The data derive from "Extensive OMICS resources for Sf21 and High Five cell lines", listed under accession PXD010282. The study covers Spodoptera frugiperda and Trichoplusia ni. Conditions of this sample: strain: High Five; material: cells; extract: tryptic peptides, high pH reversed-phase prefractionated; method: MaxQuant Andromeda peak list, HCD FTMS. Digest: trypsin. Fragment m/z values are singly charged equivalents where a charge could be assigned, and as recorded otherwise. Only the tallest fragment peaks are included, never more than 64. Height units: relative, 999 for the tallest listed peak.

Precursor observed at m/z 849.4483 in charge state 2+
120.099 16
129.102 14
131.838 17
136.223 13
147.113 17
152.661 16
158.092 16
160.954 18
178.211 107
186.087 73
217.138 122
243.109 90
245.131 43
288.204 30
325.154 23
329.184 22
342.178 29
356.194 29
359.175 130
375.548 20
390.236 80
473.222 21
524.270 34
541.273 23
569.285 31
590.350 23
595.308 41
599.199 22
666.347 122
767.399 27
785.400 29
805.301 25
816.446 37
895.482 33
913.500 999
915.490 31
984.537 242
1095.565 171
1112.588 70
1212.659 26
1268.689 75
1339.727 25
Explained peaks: 147.113 [y1+ +K], 390.236 [y4+ +AAT], 590.350 [y6+ +TV], 816.446 [y8+ +PE], 913.500 [y9+ +P], 984.537 [y10+ +A], 1112.588 [y11+ +Q], 1268.689 [y13+ +GV], 1339.727 [y14+ +A], 245.131 [b2+ +MI], 359.175 [b3+ +N], 785.400 [b8+], 129.102 [y1-H2O+], 895.482 [y9-H2O+], 1095.565 [y11-NH3+], 217.138 [a2+], 158.092 [internal NA-CO], 186.087 [internal NA], 243.109 [internal NAG], 342.178 [internal NAGV], 356.194 [internal INAG], 524.270 [internal PPETV], 595.308 [internal PPETVA]
ID: MINAGVQAPPETVAATK
Reliability: 99%
Modifications: none | Calculated monoisotopic mass: 1696.8818 Da | Precursor mass error: +0.1 ppm | Matched intensity: 80% | Bonds covered: 10 of 16 | Protein's organism: Trichoplusia ni | Residues whose order the peaks leave open: M1-I2, G5-V6, P10-E11, T12-V13, A14-T16